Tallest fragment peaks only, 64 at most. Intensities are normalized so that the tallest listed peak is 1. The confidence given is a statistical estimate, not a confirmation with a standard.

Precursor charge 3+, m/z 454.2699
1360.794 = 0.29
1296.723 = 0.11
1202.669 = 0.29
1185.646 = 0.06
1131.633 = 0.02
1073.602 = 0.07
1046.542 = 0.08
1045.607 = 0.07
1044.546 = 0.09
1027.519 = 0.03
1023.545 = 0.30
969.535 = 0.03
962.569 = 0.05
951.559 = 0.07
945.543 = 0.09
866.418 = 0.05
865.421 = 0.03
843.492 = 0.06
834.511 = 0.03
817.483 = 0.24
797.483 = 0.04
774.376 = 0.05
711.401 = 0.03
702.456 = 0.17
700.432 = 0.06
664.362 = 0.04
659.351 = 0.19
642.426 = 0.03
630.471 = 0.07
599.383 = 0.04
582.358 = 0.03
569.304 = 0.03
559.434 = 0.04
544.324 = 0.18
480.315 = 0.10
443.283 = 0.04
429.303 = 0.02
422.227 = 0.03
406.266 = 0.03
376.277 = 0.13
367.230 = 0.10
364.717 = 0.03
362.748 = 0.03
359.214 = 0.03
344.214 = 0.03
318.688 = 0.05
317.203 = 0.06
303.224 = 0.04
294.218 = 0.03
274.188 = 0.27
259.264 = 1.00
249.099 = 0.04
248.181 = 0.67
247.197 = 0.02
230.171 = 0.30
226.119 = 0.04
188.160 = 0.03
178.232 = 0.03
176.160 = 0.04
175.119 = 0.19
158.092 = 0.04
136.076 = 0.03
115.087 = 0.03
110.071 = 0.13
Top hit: [+229.1629]-K[+229.1629]N[+0.9840]DQQIR
Certainty: confident, 99%
Competing matches: n/a
Calculated mass: 1359.7876 Da; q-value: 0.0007; Organism: Bacillus subtilis; Residues the ladder does not order: none
Peak identities: {"158.092": "y1-NH3", "175.119": "y1", "230.171": "cleaved tag", "294.218": "b1 2+", "544.324": "y4", "559.434": "a1", "659.351": "y5", "702.456": "b2", "774.376": "y6", "817.483": "b3", "945.543": "b4", "1045.607": "a5", "1073.602": "b5", "1360.794": "p"}

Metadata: The sample originates from Bacillus subtilis PY79. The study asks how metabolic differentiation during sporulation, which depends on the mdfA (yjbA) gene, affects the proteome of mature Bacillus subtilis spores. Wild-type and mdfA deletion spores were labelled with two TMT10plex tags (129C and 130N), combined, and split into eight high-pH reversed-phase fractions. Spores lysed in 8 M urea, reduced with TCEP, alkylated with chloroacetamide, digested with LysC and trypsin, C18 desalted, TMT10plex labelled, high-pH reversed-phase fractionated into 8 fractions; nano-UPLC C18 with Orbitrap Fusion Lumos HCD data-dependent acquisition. Experimental condition: strain: PY79; material: mature spores; extract: high pH reversed-phase peptide fraction; fraction: 3. The digestion used trypsin.